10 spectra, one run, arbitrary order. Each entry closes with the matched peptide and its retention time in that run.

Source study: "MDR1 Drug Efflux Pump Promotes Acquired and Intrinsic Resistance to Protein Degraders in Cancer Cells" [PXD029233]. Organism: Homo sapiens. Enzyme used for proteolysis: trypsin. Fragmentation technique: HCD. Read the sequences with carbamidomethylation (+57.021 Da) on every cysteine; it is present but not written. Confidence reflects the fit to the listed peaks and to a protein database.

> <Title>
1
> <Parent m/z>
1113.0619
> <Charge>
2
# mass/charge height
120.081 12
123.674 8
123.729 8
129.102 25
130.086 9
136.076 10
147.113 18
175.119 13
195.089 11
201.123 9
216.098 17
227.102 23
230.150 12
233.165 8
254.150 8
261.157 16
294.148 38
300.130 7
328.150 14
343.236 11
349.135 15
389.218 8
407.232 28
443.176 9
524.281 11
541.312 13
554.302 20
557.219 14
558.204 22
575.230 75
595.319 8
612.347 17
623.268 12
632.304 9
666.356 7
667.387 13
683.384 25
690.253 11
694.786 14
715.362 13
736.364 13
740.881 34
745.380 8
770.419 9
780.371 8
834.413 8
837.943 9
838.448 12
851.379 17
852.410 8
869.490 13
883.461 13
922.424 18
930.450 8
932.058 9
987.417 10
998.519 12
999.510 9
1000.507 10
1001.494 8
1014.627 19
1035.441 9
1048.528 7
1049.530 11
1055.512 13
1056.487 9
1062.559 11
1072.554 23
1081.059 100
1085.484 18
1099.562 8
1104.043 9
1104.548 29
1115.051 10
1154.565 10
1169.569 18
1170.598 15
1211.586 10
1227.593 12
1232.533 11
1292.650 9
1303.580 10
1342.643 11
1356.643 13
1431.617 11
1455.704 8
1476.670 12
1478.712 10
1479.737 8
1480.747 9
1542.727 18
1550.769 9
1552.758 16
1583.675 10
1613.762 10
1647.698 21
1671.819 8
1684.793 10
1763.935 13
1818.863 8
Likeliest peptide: KNGQLAASVETAGDSELFLM[Oxidation]K
Confidence: very high, 99%
Runners-up: -
Interpreted peaks:
ion	m/z
y1	147.113
y2	294.148
y3	407.232
y4	554.302
y5	667.387
y7	883.461
y9	1055.512
y11	1227.593
y12	1356.643
y13	1455.704
y14	1542.727
y15	1613.762
y16	1684.793
b5	541.312
b6	612.347
b7	683.384
b8	770.419
b9	869.490
b10	998.519
b11	1099.562
b12	1170.598
b14	1342.643
b15(2+)	715.362
b17	1671.819
b18	1818.863
y1-H2O	129.102
y1-NH3	130.086
y2-CH4SO	230.150
y3-CH4SO	343.236
y3-H2O	389.218
b5-NH3	524.281
b6-NH3	595.319
b7-NH3	666.356
prec-CH4SO(2+)	1081.059
prec-H2O(2+)	1104.043
prec-NH3(2+)	1104.548
internal-NGQ	300.130
F immonium	120.081
Recorded at 107.0 min

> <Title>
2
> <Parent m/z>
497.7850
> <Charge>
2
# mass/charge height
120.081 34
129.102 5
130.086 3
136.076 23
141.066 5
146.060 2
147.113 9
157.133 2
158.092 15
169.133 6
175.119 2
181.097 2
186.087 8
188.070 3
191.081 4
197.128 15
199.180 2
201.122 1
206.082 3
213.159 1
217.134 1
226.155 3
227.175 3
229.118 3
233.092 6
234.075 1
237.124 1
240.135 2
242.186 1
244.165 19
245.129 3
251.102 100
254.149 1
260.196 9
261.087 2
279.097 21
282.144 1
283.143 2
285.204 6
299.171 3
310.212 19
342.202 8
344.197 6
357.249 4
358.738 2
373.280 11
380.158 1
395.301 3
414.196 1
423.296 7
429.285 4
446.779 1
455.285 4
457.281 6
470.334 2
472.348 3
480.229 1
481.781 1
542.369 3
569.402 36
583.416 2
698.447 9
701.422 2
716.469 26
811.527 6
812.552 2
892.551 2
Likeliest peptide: DYFPVILK
Confidence: very high, 99%
Runners-up: -
Interpreted peaks:
ion	m/z
y1	147.113
y2	260.196
y3	373.280
y4	472.348
y5	569.402
y5(2+)	285.204
y6	716.469
y6(2+)	358.738
b2	279.097
y1-H2O	129.102
y1-NH3	130.086
y2-H2O	242.186
b2-H2O	261.087
a2	251.102
internal-PV-CO	169.133
internal-PV	197.128
internal-IL-CO	199.180
internal-VI	213.159
internal-FP-CO	217.134
internal-IL	227.175
internal-FP	245.129
internal-PVI	310.212
internal-FPV	344.197
internal-PVIL	423.296
internal-FPVI	457.281
F immonium	120.081
Y immonium	136.076
Recorded at 147.8 min

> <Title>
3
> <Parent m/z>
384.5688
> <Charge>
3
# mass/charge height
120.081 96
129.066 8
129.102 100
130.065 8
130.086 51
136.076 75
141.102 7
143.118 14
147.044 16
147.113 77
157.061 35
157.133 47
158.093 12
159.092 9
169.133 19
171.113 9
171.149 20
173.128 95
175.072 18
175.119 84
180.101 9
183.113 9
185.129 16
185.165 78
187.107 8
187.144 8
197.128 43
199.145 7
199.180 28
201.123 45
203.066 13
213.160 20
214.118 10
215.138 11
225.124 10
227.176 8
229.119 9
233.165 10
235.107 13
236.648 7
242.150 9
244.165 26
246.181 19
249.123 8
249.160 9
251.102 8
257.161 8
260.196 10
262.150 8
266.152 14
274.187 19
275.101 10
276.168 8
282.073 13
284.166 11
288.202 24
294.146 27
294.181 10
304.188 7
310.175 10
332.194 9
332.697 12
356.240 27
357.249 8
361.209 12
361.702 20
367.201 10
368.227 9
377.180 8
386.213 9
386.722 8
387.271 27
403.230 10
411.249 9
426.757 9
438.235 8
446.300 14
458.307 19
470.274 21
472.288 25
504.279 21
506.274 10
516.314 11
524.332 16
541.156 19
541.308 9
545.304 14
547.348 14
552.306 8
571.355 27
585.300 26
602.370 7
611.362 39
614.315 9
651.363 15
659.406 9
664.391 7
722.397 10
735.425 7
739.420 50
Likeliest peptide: VLSIQSHVIR
Confidence: very high, 99%
Runners-up: -
Interpreted peaks:
ion	m/z
y1	175.119
y2	288.202
y3	387.271
y4	524.332
y5	611.362
y6	739.420
y7(2+)	426.757
y8(2+)	470.274
b2	213.160
y1-NH3	158.093
y6-NH3	722.397
y6-H2O(2+)	361.209
y6-NH3(2+)	361.702
a2	185.165
Recorded at 45.3 min

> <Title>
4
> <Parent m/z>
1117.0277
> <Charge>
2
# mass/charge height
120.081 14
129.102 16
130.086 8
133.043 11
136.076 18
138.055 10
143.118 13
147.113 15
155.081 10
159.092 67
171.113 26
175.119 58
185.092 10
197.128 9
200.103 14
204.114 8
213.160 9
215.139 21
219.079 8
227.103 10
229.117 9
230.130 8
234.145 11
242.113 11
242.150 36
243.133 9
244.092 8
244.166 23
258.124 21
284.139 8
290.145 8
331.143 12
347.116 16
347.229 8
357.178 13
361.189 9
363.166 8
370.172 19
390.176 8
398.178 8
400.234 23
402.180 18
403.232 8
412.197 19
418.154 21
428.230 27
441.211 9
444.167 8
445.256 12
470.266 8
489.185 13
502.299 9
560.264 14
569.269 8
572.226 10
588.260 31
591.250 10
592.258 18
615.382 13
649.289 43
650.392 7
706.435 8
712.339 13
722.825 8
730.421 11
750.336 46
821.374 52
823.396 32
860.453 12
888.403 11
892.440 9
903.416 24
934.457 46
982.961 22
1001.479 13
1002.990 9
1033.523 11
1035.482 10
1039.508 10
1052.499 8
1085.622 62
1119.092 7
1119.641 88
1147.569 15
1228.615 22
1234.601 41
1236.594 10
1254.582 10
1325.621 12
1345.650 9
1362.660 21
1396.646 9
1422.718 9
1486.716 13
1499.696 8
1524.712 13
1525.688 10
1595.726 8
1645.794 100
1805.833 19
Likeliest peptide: AVAWCPWQSNVLATGGGTSDR
Confidence: very high, 99%
Runners-up: -
Interpreted peaks:
ion	m/z
y1	175.119
y2	290.145
y7	649.289
y8	750.336
y9	821.374
y10	934.457
y11	1033.523
y12	1147.569
y13	1234.601
y14	1362.660
y16	1645.794
y16(2+)	823.396
y17	1805.833
y17(2+)	903.416
b2	171.113
b3	242.150
b4	428.230
b5	588.260
a2	143.118
a4	400.234
a5	560.264
internal-VL	213.160
internal-AW-CO	230.130
internal-AW	258.124
internal-PW	284.139
internal-WC	347.116
internal-PWQ	412.197
internal-AWC	418.154
internal-WCP	444.167
internal-CPWQ	572.226
internal-PWQSNV	712.339
C(cam) immonium	133.043
W immonium	159.092
Recorded at 152.6 min

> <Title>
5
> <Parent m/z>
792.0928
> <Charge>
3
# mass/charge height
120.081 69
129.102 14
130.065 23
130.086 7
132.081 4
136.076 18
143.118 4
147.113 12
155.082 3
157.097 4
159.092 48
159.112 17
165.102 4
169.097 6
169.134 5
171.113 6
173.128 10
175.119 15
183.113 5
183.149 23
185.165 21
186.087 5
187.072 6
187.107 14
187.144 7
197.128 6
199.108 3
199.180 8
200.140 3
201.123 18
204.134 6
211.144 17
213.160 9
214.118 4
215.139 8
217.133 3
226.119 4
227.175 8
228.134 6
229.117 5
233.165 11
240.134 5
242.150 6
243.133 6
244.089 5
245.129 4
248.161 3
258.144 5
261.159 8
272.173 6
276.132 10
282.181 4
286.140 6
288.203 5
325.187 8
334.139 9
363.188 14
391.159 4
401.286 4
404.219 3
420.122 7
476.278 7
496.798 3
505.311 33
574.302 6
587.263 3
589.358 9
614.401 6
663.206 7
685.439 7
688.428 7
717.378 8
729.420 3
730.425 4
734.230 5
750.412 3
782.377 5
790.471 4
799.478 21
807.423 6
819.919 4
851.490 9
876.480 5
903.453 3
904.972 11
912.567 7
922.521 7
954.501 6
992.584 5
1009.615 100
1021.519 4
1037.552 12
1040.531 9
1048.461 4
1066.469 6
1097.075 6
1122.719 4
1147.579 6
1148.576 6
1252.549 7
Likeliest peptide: LSSDTTLM[Oxidation]SNWLPLNANVLLR
Confidence: high, 90%
Runners-up: -
Interpreted peaks:
ion	m/z
y1	175.119
y2	288.203
y3	401.286
y5	614.401
y6	685.439
y7	799.478
y8	912.567
y9	1009.615
y9(2+)	505.311
b2	201.123
b10	1066.469
b11	1252.549
y9-NH3	992.584
y9-NH3(2+)	496.798
y15-H2O(2+)	876.480
b2-H2O	183.113
b6-H2O	587.263
b10-H2O	1048.461
a2	173.128
internal-PLN	325.187
W immonium	159.092
Recorded at 209.9 min

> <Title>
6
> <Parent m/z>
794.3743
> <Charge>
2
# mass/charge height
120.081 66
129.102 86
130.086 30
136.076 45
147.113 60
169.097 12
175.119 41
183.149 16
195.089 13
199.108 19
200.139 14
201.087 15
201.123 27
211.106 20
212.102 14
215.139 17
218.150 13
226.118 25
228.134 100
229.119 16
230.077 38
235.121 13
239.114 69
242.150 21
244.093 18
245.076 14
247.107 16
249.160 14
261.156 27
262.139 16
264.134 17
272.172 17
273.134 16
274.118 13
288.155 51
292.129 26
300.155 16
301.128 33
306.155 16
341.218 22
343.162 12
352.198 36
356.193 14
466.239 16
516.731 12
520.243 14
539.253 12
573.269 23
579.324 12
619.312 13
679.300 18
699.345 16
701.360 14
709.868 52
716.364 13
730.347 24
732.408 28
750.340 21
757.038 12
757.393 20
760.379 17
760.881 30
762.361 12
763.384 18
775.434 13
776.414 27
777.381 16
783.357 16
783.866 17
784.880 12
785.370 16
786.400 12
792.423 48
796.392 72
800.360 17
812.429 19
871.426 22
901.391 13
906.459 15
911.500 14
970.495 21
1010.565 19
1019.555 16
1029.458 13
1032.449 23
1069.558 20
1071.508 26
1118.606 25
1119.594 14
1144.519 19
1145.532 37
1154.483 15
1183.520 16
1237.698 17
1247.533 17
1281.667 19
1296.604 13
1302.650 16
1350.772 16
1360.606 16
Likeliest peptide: VQLAM[Oxidation]QTYEM[Oxidation]VDK
Confidence: very high, 99%
Runners-up: -
Interpreted peaks:
ion	m/z
y1	147.113
y2	262.139
y6	800.360
y7	901.391
y8	1029.458
y10	1247.533
y11	1360.606
b2	228.134
b3	341.218
y1-H2O	129.102
y1-NH3	130.086
b2-NH3	211.106
a2	200.139
prec-H2O(2+)	785.370
Y immonium	136.076
Recorded at 59.1 min

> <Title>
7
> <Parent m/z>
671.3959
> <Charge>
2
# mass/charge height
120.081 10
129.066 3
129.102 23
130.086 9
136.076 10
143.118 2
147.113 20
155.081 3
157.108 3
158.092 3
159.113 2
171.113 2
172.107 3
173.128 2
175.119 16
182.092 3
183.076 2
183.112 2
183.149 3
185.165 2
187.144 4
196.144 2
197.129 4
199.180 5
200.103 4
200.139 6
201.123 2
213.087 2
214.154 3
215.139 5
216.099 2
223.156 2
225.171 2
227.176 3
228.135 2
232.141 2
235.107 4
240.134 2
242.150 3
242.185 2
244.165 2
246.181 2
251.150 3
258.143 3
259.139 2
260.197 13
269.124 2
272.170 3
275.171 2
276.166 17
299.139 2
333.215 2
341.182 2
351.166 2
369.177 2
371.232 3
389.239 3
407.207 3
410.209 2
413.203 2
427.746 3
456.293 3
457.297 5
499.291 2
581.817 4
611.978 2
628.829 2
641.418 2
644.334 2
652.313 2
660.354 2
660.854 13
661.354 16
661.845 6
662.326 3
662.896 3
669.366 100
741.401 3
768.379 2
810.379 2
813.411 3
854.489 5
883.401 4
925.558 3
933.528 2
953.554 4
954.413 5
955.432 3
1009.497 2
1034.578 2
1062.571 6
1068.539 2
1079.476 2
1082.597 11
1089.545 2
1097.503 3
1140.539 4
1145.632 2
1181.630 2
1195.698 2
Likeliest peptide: RTLQNQLVELK
Confidence: very high, 99%
Runners-up: -
Interpreted peaks:
ion	m/z
y1	147.113
y2	260.197
y3	389.239
b6	741.401
b7	854.489
b7(2+)	427.746
b8	953.554
b9	1082.597
y1-H2O	129.102
y1-NH3	130.086
y2-H2O	242.185
y3-H2O	371.232
a8	925.558
Recorded at 49.5 min

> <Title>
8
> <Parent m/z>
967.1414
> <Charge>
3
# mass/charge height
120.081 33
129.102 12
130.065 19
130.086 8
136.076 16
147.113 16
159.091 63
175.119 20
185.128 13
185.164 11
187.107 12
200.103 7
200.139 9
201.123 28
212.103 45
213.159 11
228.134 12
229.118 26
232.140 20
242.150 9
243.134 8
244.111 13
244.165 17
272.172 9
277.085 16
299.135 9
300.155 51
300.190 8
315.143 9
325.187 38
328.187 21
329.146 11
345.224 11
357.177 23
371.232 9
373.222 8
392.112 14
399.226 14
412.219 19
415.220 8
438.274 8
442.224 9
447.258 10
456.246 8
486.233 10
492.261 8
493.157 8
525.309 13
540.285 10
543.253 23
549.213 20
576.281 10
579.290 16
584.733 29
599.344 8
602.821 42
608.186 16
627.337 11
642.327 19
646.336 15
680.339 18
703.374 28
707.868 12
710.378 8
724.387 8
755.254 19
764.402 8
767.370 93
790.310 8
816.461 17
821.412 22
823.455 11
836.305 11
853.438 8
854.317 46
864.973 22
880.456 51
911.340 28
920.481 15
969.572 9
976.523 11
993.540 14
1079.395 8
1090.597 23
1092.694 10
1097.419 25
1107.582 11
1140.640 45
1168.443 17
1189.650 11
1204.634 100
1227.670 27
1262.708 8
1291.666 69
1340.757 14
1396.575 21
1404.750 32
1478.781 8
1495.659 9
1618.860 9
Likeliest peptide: M[Oxidation]EDTDFVGWALDVLSPNLISTSM[Oxidation]LGR
Confidence: high, 90%
Runners-up: -
Interpreted peaks:
ion	m/z
y1	175.119
y2	232.140
y3	345.224
y4	492.261
y5	579.290
y6	680.339
y7	767.370
y8	880.456
y9	993.540
y10	1107.582
y11	1204.634
y11(2+)	602.821
y12	1291.666
y12(2+)	646.336
y13	1404.750
b2	277.085
b3	392.112
b4	493.157
b5	608.186
b6	755.254
b7	854.317
b8	911.340
b9	1097.419
b12	1396.575
y7-CH4SO	703.374
y8-CH4SO	816.461
y11-CH4SO	1140.640
y12-CH4SO	1227.670
y13-CH4SO	1340.757
b7-H2O	836.305
internal-AL	185.128
internal-VL-CO	185.164
internal-NL-CO	200.139
internal-LS	201.123
internal-PN	212.103
internal-VL	213.159
internal-NL	228.134
internal-LD	229.118
internal-SPN	299.135
internal-ALD	300.155
internal-VLS	300.190
internal-GWA	315.143
internal-PNL	325.187
internal-LDV	328.187
internal-ALDV	399.226
internal-LSPN	412.219
internal-DVLS	415.220
internal-WALD	486.233
F immonium	120.081
W immonium	159.091
Recorded at 241.6 min

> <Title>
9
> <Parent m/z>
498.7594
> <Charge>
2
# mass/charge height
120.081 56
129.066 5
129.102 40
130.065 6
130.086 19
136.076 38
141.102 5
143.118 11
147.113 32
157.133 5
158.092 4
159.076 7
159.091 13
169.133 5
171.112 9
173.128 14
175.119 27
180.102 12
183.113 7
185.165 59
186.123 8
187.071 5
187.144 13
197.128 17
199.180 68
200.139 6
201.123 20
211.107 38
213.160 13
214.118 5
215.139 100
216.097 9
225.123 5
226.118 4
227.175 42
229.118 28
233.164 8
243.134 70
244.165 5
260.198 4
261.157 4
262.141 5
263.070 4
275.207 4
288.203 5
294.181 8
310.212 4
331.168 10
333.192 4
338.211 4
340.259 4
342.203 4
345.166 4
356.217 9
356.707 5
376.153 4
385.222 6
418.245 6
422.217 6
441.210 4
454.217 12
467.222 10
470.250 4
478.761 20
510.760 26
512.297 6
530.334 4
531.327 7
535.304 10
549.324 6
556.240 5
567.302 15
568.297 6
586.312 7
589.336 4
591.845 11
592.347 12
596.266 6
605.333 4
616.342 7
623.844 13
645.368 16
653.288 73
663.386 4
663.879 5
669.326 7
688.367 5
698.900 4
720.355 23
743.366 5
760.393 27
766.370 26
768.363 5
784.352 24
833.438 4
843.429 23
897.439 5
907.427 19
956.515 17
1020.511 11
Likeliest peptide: VIDLDM[Oxidation]FK
Confidence: very high, 99%
Runners-up: -
Interpreted peaks:
ion	m/z
y1	147.113
y2	294.181
y3	441.210
y4	556.240
y5	669.326
y6	784.352
y7	897.439
b2	213.160
y1-H2O	129.102
y1-NH3	130.086
y6-CH4SO	720.355
y7-CH4SO	833.438
a2	185.165
F immonium	120.081
Recorded at 99.6 min

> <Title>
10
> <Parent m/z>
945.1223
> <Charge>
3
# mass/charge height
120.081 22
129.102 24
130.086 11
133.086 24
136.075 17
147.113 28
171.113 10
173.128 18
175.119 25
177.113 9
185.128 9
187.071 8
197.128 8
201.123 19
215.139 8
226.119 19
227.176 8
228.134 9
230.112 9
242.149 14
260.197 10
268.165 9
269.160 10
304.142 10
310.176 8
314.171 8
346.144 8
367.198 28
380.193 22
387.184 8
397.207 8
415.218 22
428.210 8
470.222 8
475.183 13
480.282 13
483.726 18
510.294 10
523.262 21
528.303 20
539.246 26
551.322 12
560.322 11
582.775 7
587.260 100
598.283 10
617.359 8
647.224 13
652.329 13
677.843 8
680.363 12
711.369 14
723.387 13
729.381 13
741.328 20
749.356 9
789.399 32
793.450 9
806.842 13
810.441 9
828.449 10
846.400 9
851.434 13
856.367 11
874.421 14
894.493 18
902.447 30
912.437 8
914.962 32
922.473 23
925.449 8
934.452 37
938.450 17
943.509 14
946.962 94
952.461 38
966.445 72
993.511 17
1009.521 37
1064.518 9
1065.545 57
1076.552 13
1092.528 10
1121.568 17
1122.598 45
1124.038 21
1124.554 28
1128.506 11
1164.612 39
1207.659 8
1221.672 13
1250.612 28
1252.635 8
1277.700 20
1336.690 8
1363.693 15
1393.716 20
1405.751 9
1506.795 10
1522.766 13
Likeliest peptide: M[Oxidation]RGPEPGPQPTM[Oxidation]EGDVLDTLEALGYK
Confidence: very high, 99%
Runners-up: -
Interpreted peaks:
ion	m/z
y1	147.113
y2	310.176
y3	367.198
y4	480.282
y5	551.322
y6	680.363
y7	793.450
y8	894.493
y9	1009.521
y10	1122.598
y11	1221.672
y12	1336.690
y13	1393.716
y14	1522.766
y17(2+)	934.452
y21(2+)	1124.038
b2	304.142
b5	587.260
b7	741.328
b9	966.445
b9(2+)	483.726
b11(2+)	582.775
b15(2+)	806.842
b16(2+)	856.367
y1-H2O	129.102
y1-NH3	130.086
y17-CH4SO(2+)	902.447
y17-H2O(2+)	925.449
b5-CH4SO	523.262
a9	938.450
internal-ALG	242.149
internal-LEA	314.171
internal-PTM[Oxidation]	346.144
internal-PGPQ	380.193
internal-TLEA	415.218
internal-PTM[Oxidation]E	475.183
Y immonium	136.075
Recorded at 165.7 min